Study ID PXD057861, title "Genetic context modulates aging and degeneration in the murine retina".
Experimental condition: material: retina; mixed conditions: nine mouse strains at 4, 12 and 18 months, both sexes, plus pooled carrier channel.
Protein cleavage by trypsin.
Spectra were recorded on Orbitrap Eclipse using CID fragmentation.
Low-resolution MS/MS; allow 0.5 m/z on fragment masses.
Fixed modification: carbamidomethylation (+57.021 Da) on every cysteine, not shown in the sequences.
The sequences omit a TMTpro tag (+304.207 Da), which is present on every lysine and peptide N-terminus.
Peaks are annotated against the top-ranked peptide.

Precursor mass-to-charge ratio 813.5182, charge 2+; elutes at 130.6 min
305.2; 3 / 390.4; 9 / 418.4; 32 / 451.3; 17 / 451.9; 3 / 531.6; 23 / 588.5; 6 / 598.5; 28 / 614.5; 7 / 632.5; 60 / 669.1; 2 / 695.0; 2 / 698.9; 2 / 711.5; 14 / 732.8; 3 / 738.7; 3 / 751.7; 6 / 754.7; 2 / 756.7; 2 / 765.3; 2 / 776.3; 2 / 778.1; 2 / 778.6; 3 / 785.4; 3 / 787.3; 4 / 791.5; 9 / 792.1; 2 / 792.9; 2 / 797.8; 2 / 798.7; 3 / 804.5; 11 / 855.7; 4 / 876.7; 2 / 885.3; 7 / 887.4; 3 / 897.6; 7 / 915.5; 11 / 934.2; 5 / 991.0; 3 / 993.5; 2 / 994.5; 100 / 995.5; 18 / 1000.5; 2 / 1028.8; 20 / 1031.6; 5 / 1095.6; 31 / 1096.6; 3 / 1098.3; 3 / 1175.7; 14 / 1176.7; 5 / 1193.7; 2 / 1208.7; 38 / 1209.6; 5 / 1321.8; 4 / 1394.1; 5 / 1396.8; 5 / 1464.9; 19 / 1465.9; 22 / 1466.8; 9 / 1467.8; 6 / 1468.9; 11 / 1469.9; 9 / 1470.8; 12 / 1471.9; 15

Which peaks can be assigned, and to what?
451.3 (y1) | 598.5 (y2) | 711.5 (y3) | 994.5 (y5) | 1095.6 (y6) | 1208.7 (y7) | 418.4 (b1) | 531.6 (b2) | 632.5 (b3) | 915.5 (b5) | 1028.8 (b6) | 1175.7 (b7) | 614.5 (b3-H2O) | 390.4 (a1) | 804.5 (p-H2O^2) | 995.5 (y5 13C) | 1096.6 (y6 13C) | 1176.7 (b7 13C) | 1209.6 (y7 13C)

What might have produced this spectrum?
ILTPWLFK, 0.99

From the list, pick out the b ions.
b1, b2, b3, b5, b6 and b7.

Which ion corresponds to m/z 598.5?
At m/z 598.5 the ion is y2, which denotes the last 2 residues (FK), charge 1+.

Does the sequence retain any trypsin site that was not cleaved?
No missed sites.